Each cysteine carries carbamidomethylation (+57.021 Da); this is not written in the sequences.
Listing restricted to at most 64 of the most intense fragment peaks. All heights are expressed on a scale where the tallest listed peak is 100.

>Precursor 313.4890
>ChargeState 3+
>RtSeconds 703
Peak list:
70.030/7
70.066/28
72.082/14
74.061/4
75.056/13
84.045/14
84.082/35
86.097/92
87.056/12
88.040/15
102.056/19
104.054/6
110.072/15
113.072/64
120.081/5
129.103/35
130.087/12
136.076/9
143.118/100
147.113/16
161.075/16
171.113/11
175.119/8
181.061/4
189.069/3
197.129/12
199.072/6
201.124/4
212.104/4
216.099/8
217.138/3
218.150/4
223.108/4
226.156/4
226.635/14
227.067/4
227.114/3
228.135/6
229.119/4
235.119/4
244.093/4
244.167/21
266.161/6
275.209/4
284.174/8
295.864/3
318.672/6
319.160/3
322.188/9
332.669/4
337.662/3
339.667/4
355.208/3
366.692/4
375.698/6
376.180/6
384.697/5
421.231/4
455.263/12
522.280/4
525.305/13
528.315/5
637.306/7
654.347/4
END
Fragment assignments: 86.097: immonium L/I, 129.103: y1-H2O, 84.082: immonium K-NH3, 161.075: a2, 147.113: y1, 110.072: immonium H, 88.040: immonium D, 130.087: y1-NH3, 284.174: y2, 637.306: y5, 104.054: immonium M, 266.161: y2-H2O, 375.698: y6^2, 74.061: y1^2, 522.280: y4, 366.692: y6-H2O^2, 421.231: y3, 319.160: y5^2, 189.069: b2
Peptide candidates:
* GMLDTHHK	very high
Chemical formula: C39H63N13O12S
Calculated monoisotopic mass: 937.4440 Da
Error: +1.3 ppm
Intensity explained: 37%
Bond coverage: 6 of 7
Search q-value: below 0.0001
Measured neutral mass: 937.445 Da

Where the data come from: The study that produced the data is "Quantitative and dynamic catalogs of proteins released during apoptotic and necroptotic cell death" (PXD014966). Sample from Homo sapiens. The sample was digested using trypsin. Frag. method: HCD.